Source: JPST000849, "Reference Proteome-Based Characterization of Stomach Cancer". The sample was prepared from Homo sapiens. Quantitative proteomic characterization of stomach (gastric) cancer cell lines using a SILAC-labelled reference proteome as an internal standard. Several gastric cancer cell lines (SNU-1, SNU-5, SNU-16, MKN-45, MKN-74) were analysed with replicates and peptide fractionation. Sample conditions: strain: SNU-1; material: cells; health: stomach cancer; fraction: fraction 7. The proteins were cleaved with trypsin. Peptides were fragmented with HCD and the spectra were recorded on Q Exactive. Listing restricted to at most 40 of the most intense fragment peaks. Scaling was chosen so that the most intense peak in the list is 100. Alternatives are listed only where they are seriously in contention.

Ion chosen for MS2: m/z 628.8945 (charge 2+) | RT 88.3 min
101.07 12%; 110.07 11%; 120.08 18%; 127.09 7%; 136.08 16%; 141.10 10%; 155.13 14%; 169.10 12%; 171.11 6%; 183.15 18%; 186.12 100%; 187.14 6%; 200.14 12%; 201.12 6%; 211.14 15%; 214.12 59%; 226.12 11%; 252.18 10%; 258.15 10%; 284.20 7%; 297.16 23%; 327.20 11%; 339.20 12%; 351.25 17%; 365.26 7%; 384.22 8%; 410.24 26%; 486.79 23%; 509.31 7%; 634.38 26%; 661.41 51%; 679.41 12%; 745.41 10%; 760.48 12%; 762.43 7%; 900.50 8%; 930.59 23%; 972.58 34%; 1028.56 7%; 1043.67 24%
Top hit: NVLGLVPQALPK(+8) (0.99)
Theoretical neutral mass: 1255.7744 Da; Matched intensity: 62%; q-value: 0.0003; From protein: Zinc finger protein 687 (ZNF687, Q8N1G0); Residues: 440-451; Taxon: Homo sapiens
Fragment matches: 155.13 -> y1, 252.18 -> y2, 365.26 -> y3, 661.41 -> y6, 760.48 -> y7, 930.59 -> y9, 1043.67 -> y10, 214.12 -> b2, 327.20 -> b3, 384.22 -> b4, 186.12 -> a2, 171.11 -> internal LG, 183.15 -> internal LP-CO, 211.14 -> internal LP, 226.12 -> internal PQ, 284.20 -> internal LGL, 297.16 -> internal PQA, 410.24 -> internal PQAL, 101.07 -> imm. Q